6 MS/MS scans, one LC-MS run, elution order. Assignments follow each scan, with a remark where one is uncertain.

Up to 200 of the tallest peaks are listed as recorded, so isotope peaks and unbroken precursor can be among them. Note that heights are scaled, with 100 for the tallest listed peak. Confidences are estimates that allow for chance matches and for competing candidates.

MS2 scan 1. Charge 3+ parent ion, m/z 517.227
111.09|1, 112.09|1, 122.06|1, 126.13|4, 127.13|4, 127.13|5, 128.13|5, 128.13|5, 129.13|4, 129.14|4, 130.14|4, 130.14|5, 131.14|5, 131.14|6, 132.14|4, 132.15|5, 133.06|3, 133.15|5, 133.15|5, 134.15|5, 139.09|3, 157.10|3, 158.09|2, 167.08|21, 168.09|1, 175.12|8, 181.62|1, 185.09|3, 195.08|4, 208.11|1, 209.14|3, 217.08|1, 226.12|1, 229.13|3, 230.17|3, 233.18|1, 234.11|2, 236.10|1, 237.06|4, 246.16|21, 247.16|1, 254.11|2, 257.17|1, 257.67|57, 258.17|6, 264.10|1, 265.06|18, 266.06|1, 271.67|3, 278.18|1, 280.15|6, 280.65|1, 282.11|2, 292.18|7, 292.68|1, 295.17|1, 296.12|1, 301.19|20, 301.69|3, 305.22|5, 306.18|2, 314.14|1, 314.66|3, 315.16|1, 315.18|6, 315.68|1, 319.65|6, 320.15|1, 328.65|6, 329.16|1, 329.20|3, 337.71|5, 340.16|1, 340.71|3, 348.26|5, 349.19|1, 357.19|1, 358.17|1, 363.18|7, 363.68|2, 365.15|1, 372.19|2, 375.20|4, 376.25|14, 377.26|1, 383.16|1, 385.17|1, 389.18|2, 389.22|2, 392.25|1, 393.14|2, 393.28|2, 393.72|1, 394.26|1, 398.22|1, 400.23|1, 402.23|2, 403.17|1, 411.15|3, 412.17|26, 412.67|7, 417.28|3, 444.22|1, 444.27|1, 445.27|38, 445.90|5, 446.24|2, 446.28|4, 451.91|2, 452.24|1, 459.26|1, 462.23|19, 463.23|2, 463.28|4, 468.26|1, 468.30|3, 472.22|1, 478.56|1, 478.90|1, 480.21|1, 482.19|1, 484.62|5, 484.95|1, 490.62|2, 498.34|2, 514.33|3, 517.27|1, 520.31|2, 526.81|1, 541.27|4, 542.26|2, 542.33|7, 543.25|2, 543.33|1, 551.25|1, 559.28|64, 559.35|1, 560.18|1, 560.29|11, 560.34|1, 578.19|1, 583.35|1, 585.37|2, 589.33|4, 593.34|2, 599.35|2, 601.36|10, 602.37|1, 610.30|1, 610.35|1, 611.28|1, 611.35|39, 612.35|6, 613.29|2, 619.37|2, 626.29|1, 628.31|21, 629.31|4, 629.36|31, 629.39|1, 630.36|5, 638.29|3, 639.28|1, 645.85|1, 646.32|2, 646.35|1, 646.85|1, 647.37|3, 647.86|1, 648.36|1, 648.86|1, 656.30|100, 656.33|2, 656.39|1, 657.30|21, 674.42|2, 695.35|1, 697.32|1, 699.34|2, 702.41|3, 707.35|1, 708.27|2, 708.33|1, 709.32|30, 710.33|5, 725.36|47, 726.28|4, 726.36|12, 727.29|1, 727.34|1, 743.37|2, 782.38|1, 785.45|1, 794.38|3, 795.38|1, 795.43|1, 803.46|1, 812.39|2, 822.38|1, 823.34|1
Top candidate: (tmtpro)-AS(ph)PSPS(ph)PSEAR (99%)
PTMs: a TMTpro tag on the N-terminus, phosphorylation on S2 and phosphorylation on S6
Monoisotopic mass: 1548.6547 Da
From protein: Proline-rich transmembrane protein 2 (Prrt2, E9PUL5)
Stretches of unproven order: P3-S4
Peak identities:
175.12  y(1)
246.16  y(2)
375.20  y(3)
462.23  y(4)
559.28  y(5)
280.15  y(5)^2+
726.28  y(6)
823.34  y(7)
412.17  y(7)^2+
376.25  b(1)
543.25  b(2)
727.34  b(4)
158.09  y(1)-NH3
229.13  y(2)-NH3
357.19  y(3)-H2O
358.17  y(3)-NH3
444.22  y(4)-H2O
541.27  y(5)-H2O
542.26  y(5)-NH3
628.31  y(6)-H3PO4
708.27  y(6)-H2O
314.66  y(6)-H3PO4^2+
725.36  y(7)-H3PO4
363.18  y(7)-H3PO4^2+
403.17  y(7)-H2O^2+
812.39  y(8)-H3PO4
445.27  b(2)-H3PO4
542.33  b(3)-H3PO4
629.36  b(4)-H3PO4
709.32  b(4)-H2O
348.26  a(1)
699.34  a(4)
157.10  internal-PS-CO
167.08  internal-PS-H2O
185.09  internal-PS
217.08  internal-SE
237.06  internal-S(ph)P-CO
265.06  internal-S(ph)P
296.12  internal-PSE-H2O
314.14  internal-PSE
385.17  internal-PSEA
578.19  internal-PS(ph)PSE
112.09  imm R-NH3
305.22  whole tag
126.13  reporter
127.13  reporter
127.13  reporter
128.13  reporter
128.13  reporter
129.13  reporter
129.14  reporter
130.14  reporter
130.14  reporter
131.14  reporter
131.14  reporter
132.14  reporter
132.15  reporter
133.15  reporter
133.15  reporter
134.15  reporter
168.09  internal-PS-H2O 13C
247.16  y(2) 13C
266.06  internal-S(ph)P 13C
280.65  y(5)^2+ 13C
315.16  y(6)-H3PO4^2+ 13C
363.68  y(7)-H3PO4^2+ 13C
377.26  b(1) 13C
412.67  y(7)^2+ 13C
446.28  b(2)-H3PO4 13C
463.23  y(4) 13C
543.33  b(3)-H3PO4 13C
560.29  y(5) 13C
629.31  y(6)-H3PO4 13C
630.36  b(4)-H3PO4 13C
710.33  b(4)-H2O 13C
726.36  y(7)-H3PO4 13C
727.29  y(6) 13C

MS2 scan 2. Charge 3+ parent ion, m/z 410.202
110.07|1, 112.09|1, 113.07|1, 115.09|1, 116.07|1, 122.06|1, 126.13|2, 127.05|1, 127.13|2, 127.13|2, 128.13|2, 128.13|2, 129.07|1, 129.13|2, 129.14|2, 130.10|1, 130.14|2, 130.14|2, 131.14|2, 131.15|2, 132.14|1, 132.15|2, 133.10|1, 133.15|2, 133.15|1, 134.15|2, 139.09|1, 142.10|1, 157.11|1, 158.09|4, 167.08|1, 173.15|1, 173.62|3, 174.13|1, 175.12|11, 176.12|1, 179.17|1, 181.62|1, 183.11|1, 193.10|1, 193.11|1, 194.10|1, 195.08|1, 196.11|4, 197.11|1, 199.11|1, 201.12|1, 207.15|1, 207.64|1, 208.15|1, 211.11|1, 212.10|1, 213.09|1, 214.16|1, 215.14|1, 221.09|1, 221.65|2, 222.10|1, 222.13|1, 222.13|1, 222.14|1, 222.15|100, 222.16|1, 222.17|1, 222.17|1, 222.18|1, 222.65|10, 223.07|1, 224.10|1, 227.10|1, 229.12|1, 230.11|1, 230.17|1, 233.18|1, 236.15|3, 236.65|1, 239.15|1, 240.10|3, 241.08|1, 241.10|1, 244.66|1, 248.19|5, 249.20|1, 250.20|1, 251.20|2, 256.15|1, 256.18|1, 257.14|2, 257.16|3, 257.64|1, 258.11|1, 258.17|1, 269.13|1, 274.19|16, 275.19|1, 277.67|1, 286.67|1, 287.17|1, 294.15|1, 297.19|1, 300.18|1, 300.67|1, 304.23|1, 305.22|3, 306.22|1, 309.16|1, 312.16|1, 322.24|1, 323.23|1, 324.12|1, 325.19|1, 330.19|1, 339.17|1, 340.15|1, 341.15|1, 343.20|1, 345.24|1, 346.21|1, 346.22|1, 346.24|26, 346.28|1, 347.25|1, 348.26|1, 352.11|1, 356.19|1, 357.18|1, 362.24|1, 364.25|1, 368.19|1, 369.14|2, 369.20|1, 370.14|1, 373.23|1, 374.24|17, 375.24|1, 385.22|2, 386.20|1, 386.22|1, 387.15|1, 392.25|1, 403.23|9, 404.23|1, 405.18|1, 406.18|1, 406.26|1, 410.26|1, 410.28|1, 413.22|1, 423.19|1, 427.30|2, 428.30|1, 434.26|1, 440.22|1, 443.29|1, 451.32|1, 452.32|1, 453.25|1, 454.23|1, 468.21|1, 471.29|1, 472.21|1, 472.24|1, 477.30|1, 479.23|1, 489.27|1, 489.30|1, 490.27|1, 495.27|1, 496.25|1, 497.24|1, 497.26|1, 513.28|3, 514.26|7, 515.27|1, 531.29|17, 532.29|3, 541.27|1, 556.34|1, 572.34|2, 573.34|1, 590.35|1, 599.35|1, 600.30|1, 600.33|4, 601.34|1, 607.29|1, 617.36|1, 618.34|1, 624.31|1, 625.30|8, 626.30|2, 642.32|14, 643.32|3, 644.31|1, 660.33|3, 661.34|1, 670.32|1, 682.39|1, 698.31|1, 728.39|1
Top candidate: (tmtpro)-S(ph)PEQEVR (99%)
PTMs: a TMTpro tag on the N-terminus and phosphorylation on S1
Monoisotopic mass: 1227.5821 Da
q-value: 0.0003
From protein: Microtubule-associated protein 1A (Map1a, Q9QYR6)
Stretches of unproven order: none
Peak identities:
175.12  y(1)
274.19  y(2)
403.23  y(3)
531.29  y(4)
660.33  y(5)
472.21  b(1)
698.31  b(3)
157.11  y(1)-H2O
158.09  y(1)-NH3
256.18  y(2)-H2O
257.16  y(2)-NH3
385.22  y(3)-H2O
386.20  y(3)-NH3
193.11  y(3)-H2O^2+
513.28  y(4)-H2O
514.26  y(4)-NH3
257.14  y(4)-H2O^2+
642.32  y(5)-H2O
471.29  b(2)-H3PO4
600.33  b(3)-H3PO4
728.39  b(4)-H3PO4
541.27  a(2)
670.32  a(3)
339.17  internal-QEV-H2O
357.18  internal-QEV
369.14  internal-EQE-H2O
387.15  internal-EQE
112.09  imm R-NH3
305.22  whole tag
126.13  reporter
127.13  reporter
127.13  reporter
128.13  reporter
128.13  reporter
129.13  reporter
129.14  reporter
130.14  reporter
130.14  reporter
131.14  reporter
131.15  reporter
132.14  reporter
132.15  reporter
133.15  reporter
133.15  reporter
134.15  reporter
176.12  y(1) 13C
257.64  y(4)-H2O^2+ 13C
258.17  y(2)-NH3 13C
275.19  y(2) 13C
306.22  whole tag 13C
370.14  internal-EQE-H2O 13C
386.22  y(3)-H2O 13C
404.23  y(3) 13C
515.27  y(4)-NH3 13C
532.29  y(4) 13C
601.34  b(3)-H3PO4 13C
643.32  y(5)-H2O 13C
661.34  y(5) 13C

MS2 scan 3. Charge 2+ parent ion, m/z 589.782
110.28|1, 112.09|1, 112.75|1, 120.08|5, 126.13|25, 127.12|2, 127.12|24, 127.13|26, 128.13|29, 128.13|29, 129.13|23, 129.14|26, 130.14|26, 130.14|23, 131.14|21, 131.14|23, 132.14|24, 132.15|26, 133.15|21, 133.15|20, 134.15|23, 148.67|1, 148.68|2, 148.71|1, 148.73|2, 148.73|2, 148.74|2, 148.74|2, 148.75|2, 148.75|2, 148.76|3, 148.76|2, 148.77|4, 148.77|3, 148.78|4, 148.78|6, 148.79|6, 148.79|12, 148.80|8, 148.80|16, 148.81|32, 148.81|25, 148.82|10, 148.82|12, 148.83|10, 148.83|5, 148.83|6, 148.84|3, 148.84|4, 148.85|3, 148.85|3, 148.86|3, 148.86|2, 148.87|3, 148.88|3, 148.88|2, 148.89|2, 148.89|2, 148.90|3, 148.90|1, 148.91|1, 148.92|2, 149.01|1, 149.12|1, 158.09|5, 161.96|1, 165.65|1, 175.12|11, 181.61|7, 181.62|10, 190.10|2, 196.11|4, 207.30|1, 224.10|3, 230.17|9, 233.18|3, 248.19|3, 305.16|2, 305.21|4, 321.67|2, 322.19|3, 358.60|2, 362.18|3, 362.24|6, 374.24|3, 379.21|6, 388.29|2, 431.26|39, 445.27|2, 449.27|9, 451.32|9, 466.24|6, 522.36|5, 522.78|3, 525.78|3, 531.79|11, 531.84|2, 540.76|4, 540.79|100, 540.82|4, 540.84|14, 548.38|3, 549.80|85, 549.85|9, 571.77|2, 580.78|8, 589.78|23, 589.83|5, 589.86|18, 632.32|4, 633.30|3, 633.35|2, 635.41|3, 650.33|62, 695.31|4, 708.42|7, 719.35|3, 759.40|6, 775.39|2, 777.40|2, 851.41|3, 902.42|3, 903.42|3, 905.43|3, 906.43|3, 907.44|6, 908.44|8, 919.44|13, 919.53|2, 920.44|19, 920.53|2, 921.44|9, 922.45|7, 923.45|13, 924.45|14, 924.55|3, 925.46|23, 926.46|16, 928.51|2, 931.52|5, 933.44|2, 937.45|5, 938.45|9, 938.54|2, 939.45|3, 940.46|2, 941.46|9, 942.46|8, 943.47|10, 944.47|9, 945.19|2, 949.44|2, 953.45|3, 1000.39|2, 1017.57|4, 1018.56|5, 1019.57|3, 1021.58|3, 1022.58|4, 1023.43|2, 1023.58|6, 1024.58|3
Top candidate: (tmtpro)-GS(ph)FEAQR (80%); other (20%)
Peak identities:
175.12  y(1)
650.33  y(5)
362.24  b(1)
158.09  y(1)-NH3
632.32  y(5)-H2O
633.30  y(5)-NH3
719.35  y(6)-H3PO4
431.26  b(2)-H3PO4
540.79  precursor-H3PO4^2+
580.78  precursor-H2O^2+
589.78  precursor^2+
112.09  imm R-NH3
120.08  imm F
305.21  whole tag
126.13  reporter
127.12  reporter
127.12  reporter
127.13  reporter
128.13  reporter
128.13  reporter
129.13  reporter
129.14  reporter
130.14  reporter
130.14  reporter
131.14  reporter
131.14  reporter
132.14  reporter
132.15  reporter
133.15  reporter
133.15  reporter
134.15  reporter

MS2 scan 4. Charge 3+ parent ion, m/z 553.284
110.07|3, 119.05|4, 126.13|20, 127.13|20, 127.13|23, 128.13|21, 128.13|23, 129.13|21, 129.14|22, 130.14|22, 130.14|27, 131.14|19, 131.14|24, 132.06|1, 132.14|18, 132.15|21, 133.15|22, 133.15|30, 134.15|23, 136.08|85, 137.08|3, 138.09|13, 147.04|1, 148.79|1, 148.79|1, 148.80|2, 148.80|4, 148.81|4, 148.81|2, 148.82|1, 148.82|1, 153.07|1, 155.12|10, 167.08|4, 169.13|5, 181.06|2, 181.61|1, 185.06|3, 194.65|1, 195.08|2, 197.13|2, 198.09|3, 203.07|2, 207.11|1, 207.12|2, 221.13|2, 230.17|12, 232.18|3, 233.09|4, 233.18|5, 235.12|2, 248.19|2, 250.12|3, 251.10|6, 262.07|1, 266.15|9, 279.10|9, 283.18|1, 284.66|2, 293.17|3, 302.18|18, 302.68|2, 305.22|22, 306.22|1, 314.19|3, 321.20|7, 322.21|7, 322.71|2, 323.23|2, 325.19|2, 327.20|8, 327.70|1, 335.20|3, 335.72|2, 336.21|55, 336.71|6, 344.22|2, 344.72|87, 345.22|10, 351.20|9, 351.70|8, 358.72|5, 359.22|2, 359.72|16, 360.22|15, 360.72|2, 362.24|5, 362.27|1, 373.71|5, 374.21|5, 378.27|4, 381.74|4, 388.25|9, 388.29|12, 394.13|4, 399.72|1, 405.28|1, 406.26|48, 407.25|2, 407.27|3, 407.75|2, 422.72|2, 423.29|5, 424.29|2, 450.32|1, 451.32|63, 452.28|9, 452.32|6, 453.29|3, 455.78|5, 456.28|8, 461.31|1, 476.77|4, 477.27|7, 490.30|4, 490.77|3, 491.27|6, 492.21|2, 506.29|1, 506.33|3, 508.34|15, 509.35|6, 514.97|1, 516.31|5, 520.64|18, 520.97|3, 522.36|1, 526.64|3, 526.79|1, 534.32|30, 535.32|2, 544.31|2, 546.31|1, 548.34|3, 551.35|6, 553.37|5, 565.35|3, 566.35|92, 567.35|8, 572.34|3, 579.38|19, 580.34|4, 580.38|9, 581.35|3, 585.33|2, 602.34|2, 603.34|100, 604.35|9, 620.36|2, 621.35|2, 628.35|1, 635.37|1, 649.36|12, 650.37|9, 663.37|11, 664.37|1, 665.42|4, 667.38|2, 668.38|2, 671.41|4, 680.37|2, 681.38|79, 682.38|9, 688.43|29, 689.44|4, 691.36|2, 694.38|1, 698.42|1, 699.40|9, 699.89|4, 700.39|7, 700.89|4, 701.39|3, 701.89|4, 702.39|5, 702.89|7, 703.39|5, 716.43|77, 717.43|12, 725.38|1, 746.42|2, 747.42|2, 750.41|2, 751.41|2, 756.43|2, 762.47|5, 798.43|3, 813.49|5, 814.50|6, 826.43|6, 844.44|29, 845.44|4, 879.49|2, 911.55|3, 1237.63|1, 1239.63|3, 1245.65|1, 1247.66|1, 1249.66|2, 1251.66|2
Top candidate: (tmtpro)-TQS(ph)IYDDK(tmtpro) (99%)
PTMs: a TMTpro tag on the N-terminus, phosphorylation on S3 and a TMTpro tag on K8
Monoisotopic mass: 1656.8257 Da
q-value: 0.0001
Stretches of unproven order: S3-I4
Peak identities:
451.32  y(1)
566.35  y(2)
681.38  y(3)
844.44  y(4)
422.72  y(4)^2+
406.26  b(1)
534.32  b(2)
548.34  y(2)-H2O
663.37  y(3)-H2O
826.43  y(4)-H2O
516.31  b(2)-H2O
603.34  b(3)-H3PO4
716.43  b(4)-H3PO4
879.49  b(5)-H3PO4
378.27  a(1)
506.33  a(2)
251.10  internal-YD-CO
279.10  internal-YD
394.13  internal-YDD
136.08  imm Y
305.22  whole tag
126.13  reporter
127.13  reporter
127.13  reporter
128.13  reporter
128.13  reporter
129.13  reporter
129.14  reporter
130.14  reporter
130.14  reporter
131.14  reporter
131.14  reporter
132.14  reporter
132.15  reporter
133.15  reporter
133.15  reporter
134.15  reporter
137.08  imm Y 13C
306.22  whole tag 13C
407.27  b(1) 13C
452.32  y(1) 13C
535.32  b(2) 13C
567.35  y(2) 13C
604.35  b(3)-H3PO4 13C
664.37  y(3)-H2O 13C
682.38  y(3) 13C
717.43  b(4)-H3PO4 13C
845.44  y(4) 13C

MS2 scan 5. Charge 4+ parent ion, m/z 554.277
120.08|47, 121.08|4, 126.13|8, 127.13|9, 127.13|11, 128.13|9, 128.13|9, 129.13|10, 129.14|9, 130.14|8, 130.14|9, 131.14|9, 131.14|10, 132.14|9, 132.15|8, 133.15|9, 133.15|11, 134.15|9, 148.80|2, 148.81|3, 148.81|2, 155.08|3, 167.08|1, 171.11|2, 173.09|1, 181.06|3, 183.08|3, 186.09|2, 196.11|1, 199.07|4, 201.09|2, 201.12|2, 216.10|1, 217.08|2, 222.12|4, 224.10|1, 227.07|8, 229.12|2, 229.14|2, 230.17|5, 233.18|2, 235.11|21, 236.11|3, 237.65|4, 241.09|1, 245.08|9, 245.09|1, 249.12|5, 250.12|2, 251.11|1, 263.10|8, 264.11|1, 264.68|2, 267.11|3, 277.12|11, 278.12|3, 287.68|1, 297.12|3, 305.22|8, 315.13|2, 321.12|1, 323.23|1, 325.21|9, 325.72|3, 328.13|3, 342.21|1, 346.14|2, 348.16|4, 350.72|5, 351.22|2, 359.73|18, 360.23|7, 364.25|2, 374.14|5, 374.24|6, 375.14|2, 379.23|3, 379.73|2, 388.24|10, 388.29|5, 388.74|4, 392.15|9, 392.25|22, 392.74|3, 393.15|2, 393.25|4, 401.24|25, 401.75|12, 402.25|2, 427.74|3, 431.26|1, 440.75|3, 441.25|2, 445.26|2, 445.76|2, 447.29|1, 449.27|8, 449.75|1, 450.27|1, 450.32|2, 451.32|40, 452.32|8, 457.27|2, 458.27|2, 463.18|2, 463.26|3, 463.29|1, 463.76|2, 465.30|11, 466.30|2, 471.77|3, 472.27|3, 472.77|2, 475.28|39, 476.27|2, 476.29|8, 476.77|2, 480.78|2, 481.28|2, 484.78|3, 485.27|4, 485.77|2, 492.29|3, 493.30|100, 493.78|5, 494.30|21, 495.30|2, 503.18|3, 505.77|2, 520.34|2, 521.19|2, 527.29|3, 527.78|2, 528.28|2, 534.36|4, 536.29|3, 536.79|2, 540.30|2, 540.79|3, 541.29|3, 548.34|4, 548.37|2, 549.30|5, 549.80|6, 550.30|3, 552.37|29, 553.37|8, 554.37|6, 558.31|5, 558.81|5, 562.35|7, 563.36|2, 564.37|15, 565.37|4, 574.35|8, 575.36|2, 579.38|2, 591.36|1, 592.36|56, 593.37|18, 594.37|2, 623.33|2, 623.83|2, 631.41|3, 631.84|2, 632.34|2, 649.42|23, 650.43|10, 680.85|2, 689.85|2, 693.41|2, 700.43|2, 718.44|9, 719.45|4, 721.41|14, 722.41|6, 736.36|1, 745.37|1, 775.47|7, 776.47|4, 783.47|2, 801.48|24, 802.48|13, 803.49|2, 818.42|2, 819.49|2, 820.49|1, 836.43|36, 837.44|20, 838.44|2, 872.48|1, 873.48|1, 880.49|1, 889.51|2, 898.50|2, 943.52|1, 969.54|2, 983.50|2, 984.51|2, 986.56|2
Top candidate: (tmtpro)-STVEDFEANTS(ph)PTK(tmtpro) (99%)
PTMs: a TMTpro tag on the N-terminus, phosphorylation on S11 and a TMTpro tag on K14
Monoisotopic mass: 2213.0750 Da
From protein: Protein FAM171B (Fam171b, Q14CH0)
Stretches of unproven order: E7-S11
Peak identities:
451.32  y(1)
552.37  y(2)
649.42  y(3)
325.21  y(3)^2+
392.25  b(1)
493.30  b(2)
592.36  b(3)
721.41  b(4)
836.43  b(5)
983.50  b(6)
534.36  y(2)-H2O
631.41  y(3)-H2O
718.44  y(4)-H3PO4
359.73  y(4)-H3PO4^2+
819.49  y(5)-H3PO4
475.28  b(2)-H2O
574.35  b(3)-H2O
818.42  b(5)-H2O
364.25  a(1)
465.30  a(2)
564.37  a(3)
693.41  a(4)
173.09  internal-EA-CO
183.08  internal-EA-H2O
186.09  internal-AN
201.09  internal-EA
201.12  internal-TV
216.10  internal-NT
217.08  internal-ED-CO
227.07  internal-ED-H2O
229.12  internal-VE
235.11  internal-DF-CO
245.08  internal-ED
249.12  internal-FE-CO
263.10  internal-DF
277.12  internal-FE
297.12  internal-EAN-H2O
315.13  internal-EAN
348.16  internal-FEA
374.14  internal-EDF-H2O
392.15  internal-EDF
463.18  internal-DFEA
521.19  internal-EDFE
120.08  imm F
305.22  whole tag
126.13  reporter
127.13  reporter
127.13  reporter
128.13  reporter
128.13  reporter
129.13  reporter
129.14  reporter
130.14  reporter
130.14  reporter
131.14  reporter
131.14  reporter
132.14  reporter
132.15  reporter
133.15  reporter
133.15  reporter
134.15  reporter
121.08  imm F 13C
236.11  internal-DF-CO 13C
264.11  internal-DF 13C
278.12  internal-FE 13C
325.72  y(3)^2+ 13C
360.23  y(4)-H3PO4^2+ 13C
375.14  internal-EDF-H2O 13C
393.15  internal-EDF 13C
393.25  b(1) 13C
452.32  y(1) 13C
466.30  a(2) 13C
476.29  b(2)-H2O 13C
494.30  b(2) 13C
495.30  b(2) 13C2
553.37  y(2) 13C
554.37  y(2) 13C2
565.37  a(3) 13C
575.36  b(3)-H2O 13C
593.37  b(3) 13C
594.37  b(3) 13C2
650.43  y(3) 13C
719.45  y(4)-H3PO4 13C
722.41  b(4) 13C
820.49  y(5)-H3PO4 13C
837.44  b(5) 13C
838.44  b(5) 13C2
984.51  b(6) 13C

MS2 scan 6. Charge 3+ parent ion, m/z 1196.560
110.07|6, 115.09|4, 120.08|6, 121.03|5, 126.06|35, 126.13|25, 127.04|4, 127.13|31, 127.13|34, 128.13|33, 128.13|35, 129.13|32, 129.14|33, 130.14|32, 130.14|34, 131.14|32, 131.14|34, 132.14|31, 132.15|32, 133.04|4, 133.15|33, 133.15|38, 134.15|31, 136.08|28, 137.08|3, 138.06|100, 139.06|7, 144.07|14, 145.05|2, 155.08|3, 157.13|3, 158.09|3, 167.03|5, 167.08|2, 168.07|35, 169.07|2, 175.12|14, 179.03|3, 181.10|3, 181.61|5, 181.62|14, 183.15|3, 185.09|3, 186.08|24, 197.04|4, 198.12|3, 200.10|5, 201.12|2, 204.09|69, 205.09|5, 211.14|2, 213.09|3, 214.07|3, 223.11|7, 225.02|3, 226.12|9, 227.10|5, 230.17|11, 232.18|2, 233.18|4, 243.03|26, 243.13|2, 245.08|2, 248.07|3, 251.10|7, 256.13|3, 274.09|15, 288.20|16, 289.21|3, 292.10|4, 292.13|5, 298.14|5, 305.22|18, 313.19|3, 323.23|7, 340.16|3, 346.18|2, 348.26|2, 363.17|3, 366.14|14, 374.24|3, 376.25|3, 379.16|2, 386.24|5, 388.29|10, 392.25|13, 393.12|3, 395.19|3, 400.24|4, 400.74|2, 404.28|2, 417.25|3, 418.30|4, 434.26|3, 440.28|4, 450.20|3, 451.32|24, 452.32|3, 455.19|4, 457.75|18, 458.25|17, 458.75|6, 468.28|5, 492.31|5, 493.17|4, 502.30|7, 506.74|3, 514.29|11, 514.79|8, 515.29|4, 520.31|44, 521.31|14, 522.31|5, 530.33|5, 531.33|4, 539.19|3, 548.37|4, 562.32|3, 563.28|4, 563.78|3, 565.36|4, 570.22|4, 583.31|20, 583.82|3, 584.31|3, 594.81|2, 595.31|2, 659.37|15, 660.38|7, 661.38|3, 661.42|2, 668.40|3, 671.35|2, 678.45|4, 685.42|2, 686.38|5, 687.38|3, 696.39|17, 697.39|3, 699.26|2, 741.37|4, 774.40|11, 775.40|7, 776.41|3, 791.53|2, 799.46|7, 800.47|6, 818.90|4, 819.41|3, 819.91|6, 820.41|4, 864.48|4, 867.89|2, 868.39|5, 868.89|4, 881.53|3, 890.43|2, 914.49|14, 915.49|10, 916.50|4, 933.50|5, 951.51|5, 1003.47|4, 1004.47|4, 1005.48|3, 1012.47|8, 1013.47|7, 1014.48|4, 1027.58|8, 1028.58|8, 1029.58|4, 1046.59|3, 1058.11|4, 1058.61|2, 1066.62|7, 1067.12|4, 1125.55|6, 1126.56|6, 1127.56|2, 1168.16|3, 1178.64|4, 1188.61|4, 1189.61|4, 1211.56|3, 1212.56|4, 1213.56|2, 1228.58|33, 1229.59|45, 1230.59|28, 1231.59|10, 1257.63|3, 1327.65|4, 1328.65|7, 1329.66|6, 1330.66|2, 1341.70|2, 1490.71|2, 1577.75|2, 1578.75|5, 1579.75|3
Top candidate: (tmtpro)-SQPS(ph)LDLC(cam)SYQALYSYVPQNDDELELR (99%)
PTMs: a TMTpro tag on the N-terminus, phosphorylation on S4 and carbamidomethylation on C8
Monoisotopic mass: 3586.6500 Da
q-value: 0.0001
From protein: Sorbin and SH3 domain-containing protein 1 (Sorbs1, Q62417)
Stretches of unproven order: P3-D6, C8-Y14, P18-Q19, N20-D21
Peak identities:
175.12  y(1)
288.20  y(2)
417.25  y(3)
530.33  y(4)
659.37  y(5)
774.40  y(6)
1003.47  y(8)
1228.58  y(10)
1327.65  y(11)
1490.71  y(12)
1577.75  y(13)
392.25  b(1)
520.31  b(2)
1012.47  b(6)
1125.55  b(7)
158.09  y(1)-NH3
1211.56  y(10)-NH3
502.30  b(2)-H2O
686.38  b(4)-H3PO4
799.46  b(5)-H3PO4
914.49  b(6)-H3PO4
1027.58  b(7)-H3PO4
492.31  a(2)
313.19  internal-QAL
340.16  internal-PQN
363.17  internal-YQA
379.16  internal-SYQ
450.20  internal-SYQA
455.19  internal-PQND
493.17  internal-PS(ph)LD
539.19  internal-C(cam)SYQ
570.22  internal-PQNDD
699.26  internal-PQNDDE
133.04  imm C(cam)
136.08  imm Y
305.22  whole tag
126.13  reporter
127.13  reporter
127.13  reporter
128.13  reporter
128.13  reporter
129.13  reporter
129.14  reporter
130.14  reporter
130.14  reporter
131.14  reporter
131.14  reporter
132.14  reporter
132.15  reporter
133.15  reporter
133.15  reporter
134.15  reporter
137.08  imm Y 13C
289.21  y(2) 13C
521.31  b(2) 13C
522.31  b(2) 13C2
531.33  y(4) 13C
660.38  y(5) 13C
661.38  y(5) 13C2
687.38  b(4)-H3PO4 13C
775.40  y(6) 13C
776.41  y(6) 13C2
800.47  b(5)-H3PO4 13C
915.49  b(6)-H3PO4 13C
916.50  b(6)-H3PO4 13C2
1004.47  y(8) 13C
1005.48  y(8) 13C2
1013.47  b(6) 13C
1014.48  b(6) 13C2
1028.58  b(7)-H3PO4 13C
1029.58  b(7)-H3PO4 13C2
1126.56  b(7) 13C
1127.56  b(7) 13C2
1212.56  y(10)-NH3 13C
1213.56  y(10)-NH3 13C2
1229.59  y(10) 13C
1230.59  y(10) 13C2
1231.59  y(10) 13C3

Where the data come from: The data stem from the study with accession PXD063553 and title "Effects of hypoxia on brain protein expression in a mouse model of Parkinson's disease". Source organism: Mus musculus. The study tests whether chronic continuous hypoxia (11% oxygen) prevents neurodegeneration in a mouse Parkinson's disease model made by intrastriatal injection of alpha-synuclein preformed fibrils, with alpha-synuclein monomer as the control. Substantia nigra proteomes and phosphoproteomes from four groups (monomer or fibril injection, each under normoxia or hypoxia) were quantified by TMTpro multiplexing. Substantia nigra lysed in urea/SDS EPPS buffer, reduced, alkylated, SP3 cleanup, Lys-C/trypsin digestion, TMTpro labelling and pooling; Fe-NTA phosphopeptide enrichment, flow-through for total proteome with basic reversed-phase fractionation; Orbitrap Fusion Lumos/Eclipse LC-MS/MS. Sample conditions: strain: C57BL/6J; material: substantia nigra; extract: phosphopeptide enrichment (Fe-NTA); method: TMTpro multiplex, Orbitrap LC-MS/MS; mixed conditions: alpha-synuclein monomer or preformed fibril injection, normoxia (21% oxygen) or hypoxia (11% oxygen). The protein sample was treated with trypsin for digestion. For these spectra the fragmentation method was HCD.